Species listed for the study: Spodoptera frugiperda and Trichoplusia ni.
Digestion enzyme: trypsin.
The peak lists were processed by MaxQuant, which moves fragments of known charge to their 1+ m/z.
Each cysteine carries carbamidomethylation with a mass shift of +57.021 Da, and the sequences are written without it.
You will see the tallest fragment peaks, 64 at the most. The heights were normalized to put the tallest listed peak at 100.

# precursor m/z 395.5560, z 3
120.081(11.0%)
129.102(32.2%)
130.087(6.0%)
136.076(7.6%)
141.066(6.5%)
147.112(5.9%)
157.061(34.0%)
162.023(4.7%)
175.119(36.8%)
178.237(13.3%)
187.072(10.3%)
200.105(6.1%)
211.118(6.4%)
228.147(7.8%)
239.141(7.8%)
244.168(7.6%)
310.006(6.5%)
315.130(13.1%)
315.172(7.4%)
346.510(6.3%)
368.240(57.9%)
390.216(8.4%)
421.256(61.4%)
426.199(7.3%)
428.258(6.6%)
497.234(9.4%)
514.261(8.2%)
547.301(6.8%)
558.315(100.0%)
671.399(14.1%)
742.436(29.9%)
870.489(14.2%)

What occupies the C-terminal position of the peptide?
R (arginine).

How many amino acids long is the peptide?
The peptide has 10 residues.

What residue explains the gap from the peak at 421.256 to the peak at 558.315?
The residue matching the gap of 137.059 is histidine (H), residue mass 137.059.

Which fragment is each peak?
175.119  y1 +R
421.256  y3 +FV
558.315  y4 +H
671.399  y5 +L
742.436  y6 +A
870.489  y7 +Q
514.261  b5
426.199  b4-NH3
497.234  b5-NH3
187.072  int GE
200.105  int QA
315.130  int GEQ
120.081  immonium F

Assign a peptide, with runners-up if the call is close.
{"KGEQALHFVR": "99%"}

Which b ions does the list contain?
b5.